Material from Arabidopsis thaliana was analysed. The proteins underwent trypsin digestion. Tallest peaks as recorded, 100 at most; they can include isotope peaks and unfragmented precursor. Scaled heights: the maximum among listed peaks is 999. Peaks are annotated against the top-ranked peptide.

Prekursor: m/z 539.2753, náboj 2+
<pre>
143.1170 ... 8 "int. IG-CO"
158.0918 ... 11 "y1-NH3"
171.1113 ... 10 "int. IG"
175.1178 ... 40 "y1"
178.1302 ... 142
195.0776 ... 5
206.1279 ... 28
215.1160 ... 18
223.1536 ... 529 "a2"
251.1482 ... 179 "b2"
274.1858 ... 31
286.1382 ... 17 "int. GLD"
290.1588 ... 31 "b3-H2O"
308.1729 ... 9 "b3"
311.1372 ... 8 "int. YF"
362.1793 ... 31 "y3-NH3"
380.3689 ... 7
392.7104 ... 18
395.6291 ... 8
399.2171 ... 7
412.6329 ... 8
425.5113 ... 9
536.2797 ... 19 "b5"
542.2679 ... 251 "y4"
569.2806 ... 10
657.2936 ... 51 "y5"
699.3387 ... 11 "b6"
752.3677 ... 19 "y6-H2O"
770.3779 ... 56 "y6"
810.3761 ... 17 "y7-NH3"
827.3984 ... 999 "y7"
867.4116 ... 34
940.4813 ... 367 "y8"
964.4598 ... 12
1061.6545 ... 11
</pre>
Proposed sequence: HIGLDYFGR
Match probability: 0.99
Theoretical neutral mass: 1076.5403 Da | Bonds covered: 7 of 8 | Precursor neutral mass: 1076.536 Da | Termini: one end was not made by the enzyme